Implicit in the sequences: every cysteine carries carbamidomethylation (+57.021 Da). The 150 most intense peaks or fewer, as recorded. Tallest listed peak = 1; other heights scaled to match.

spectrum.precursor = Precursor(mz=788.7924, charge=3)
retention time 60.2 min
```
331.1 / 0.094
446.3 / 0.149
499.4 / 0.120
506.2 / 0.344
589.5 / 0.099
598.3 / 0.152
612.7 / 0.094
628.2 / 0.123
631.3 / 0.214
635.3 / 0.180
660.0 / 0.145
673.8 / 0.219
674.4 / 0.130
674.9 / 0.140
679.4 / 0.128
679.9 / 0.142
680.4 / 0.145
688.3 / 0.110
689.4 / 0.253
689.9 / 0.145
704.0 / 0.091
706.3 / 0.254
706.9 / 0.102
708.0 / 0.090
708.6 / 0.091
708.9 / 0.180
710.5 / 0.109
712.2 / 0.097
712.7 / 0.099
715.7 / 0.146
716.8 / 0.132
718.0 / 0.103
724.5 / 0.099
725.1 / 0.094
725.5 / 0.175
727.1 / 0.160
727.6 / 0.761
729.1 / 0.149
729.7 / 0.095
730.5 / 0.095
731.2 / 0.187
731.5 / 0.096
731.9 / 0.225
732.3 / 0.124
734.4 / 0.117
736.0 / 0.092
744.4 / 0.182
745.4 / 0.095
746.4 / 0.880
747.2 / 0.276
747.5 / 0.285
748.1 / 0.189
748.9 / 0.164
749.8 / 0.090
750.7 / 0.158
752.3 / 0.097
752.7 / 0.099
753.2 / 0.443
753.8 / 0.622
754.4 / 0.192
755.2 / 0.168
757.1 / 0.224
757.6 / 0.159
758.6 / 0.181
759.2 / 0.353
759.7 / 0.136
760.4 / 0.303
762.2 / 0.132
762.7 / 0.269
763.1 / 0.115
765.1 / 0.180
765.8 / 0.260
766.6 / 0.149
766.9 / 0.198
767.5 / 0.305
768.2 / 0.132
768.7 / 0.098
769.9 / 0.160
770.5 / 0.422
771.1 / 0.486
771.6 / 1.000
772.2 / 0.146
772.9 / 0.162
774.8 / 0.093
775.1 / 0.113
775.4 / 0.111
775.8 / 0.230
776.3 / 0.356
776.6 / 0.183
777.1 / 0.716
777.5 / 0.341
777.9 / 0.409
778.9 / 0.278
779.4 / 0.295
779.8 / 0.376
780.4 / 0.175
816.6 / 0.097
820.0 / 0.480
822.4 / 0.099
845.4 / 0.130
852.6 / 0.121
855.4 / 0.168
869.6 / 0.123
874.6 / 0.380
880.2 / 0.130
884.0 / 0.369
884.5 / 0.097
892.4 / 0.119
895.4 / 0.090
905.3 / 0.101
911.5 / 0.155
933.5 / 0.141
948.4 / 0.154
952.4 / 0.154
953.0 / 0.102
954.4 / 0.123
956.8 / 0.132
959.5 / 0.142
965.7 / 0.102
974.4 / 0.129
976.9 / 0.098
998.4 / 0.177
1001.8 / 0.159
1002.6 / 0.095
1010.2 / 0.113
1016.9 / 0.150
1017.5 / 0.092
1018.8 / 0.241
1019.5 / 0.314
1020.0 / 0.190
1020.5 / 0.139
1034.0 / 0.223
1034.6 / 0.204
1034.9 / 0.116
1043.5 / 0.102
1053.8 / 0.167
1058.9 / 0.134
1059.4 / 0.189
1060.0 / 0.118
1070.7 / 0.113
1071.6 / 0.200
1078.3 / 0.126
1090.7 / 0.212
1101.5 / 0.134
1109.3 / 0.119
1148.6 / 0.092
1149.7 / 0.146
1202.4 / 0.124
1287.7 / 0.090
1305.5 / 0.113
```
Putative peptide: AILNSVKPELLQALKGGLTNER [0.99]
PTMs: none
Calculated mass: 2363.3536 Da
Precursor mass error: +0.7 ppm
Intensity explained: 17%
Cleavages seen: 8 of 21
Taxon: Arabidopsis thaliana
Observed mass: 2363.355 Da
Peak labels:
771.6: y14²⁺
746.4: y7
727.6: y20³⁺
820.0: y15²⁺
874.6: y8
884.0: y16²⁺
689.4: y6 or b13²⁺
1090.7: y20²⁺
598.3: b6
933.5: y17²⁺
499.4: b5
706.9: y13²⁺

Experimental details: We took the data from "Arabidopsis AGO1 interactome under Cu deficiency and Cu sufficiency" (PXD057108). Taxonomy: Arabidopsis thaliana. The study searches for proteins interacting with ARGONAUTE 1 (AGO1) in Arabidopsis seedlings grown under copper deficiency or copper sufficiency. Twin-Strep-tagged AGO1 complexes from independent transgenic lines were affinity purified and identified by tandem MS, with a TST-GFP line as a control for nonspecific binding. Experimental condition: strain: Col-0; material: seedlings; time: 12 days growth; extract: Strep-Tactin affinity purification of TST-AGO1 complexes. Protease: trypsin. Note that the data were acquired on Orbitrap Fusion with CID fragmentation. The fragment scans are low resolution (about ±0.5 m/z).